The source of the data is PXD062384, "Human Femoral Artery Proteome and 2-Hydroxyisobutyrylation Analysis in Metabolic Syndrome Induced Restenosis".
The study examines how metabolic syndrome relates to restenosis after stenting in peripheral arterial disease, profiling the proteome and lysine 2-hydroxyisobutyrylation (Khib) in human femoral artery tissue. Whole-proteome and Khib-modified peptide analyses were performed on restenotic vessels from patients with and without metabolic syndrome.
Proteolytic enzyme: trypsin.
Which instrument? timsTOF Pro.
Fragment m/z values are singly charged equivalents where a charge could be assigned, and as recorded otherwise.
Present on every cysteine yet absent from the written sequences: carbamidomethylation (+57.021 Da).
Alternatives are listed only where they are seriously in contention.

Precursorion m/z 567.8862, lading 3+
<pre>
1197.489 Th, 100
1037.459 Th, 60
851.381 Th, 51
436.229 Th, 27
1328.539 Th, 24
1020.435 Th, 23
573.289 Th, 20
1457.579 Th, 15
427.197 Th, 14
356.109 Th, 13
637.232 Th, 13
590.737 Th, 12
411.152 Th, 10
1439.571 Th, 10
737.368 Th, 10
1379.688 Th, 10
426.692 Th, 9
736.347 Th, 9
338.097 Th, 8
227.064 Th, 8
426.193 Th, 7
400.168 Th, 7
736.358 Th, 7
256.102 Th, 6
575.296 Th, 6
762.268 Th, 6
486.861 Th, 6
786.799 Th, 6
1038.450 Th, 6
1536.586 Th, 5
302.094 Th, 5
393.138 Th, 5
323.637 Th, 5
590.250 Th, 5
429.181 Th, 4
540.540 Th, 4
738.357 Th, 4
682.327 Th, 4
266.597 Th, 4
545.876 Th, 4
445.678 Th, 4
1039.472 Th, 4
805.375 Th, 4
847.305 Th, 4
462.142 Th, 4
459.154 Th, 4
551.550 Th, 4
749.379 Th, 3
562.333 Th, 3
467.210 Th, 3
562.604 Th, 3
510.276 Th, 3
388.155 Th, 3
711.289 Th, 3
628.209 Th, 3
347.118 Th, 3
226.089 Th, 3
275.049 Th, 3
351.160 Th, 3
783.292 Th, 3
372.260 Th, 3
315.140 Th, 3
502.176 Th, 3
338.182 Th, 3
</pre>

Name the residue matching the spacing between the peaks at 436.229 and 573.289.
Delta = 137.060; match: histidine (H) (residue mass 137.059).

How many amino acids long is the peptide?
Its length is 13 residues.

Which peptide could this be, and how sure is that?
{"EDEMCWN[Deamidated]YHGGFR": "firm, 99%"}

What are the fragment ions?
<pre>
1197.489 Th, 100 y9
1037.459 Th, 60 y8
851.381 Th, 51 y7
436.229 Th, 27 y4
1328.539 Th, 24 y10
1020.435 Th, 23 y8-NH3
573.289 Th, 20 y5
1457.579 Th, 15 y11
427.197 Th, 14 n/a
356.109 Th, 13 b3-H2O
637.232 Th, 13 n/a
590.737 Th, 12 y9-NH3^2
411.152 Th, 10 n/a
1439.571 Th, 10 y11-H2O
737.368 Th, 10 n/a
1379.688 Th, 10 n/a
426.692 Th, 9 n/a
736.347 Th, 9 y6
338.097 Th, 8 n/a
227.064 Th, 8 b2-H2O
426.193 Th, 7 y7^2
400.168 Th, 7 n/a
736.358 Th, 7 n/a
256.102 Th, 6 n/a
575.296 Th, 6 n/a
762.268 Th, 6 n/a
486.861 Th, 6 n/a
786.799 Th, 6 y12^2
1038.450 Th, 6 n/a
1536.586 Th, 5 n/a
302.094 Th, 5 n/a
393.138 Th, 5 n/a
323.637 Th, 5 n/a
590.250 Th, 5 n/a
429.181 Th, 4 n/a
540.540 Th, 4 n/a
738.357 Th, 4 n/a
682.327 Th, 4 n/a
266.597 Th, 4 n/a
545.876 Th, 4 n/a
445.678 Th, 4 n/a
1039.472 Th, 4 n/a
805.375 Th, 4 n/a
847.305 Th, 4 n/a
462.142 Th, 4 internal CWN[Deamidated]
459.154 Th, 4 n/a
551.550 Th, 4 n/a
749.379 Th, 3 n/a
562.333 Th, 3 n/a
467.210 Th, 3 n/a
562.604 Th, 3 n/a
510.276 Th, 3 n/a
388.155 Th, 3 n/a
711.289 Th, 3 n/a
628.209 Th, 3 n/a
347.118 Th, 3 internal CW
226.089 Th, 3 n/a
275.049 Th, 3 n/a
351.160 Th, 3 n/a
783.292 Th, 3 n/a
372.260 Th, 3 n/a
315.140 Th, 3 n/a
502.176 Th, 3 n/a
338.182 Th, 3 n/a
</pre>

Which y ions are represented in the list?
y4, y5, y6, y7, y8, y9, y10, y11 and y12.

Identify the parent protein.
EGF-containing fibulin-like extracellular matrix protein 1 (EFEMP1, Q12805), residues 346 to 358.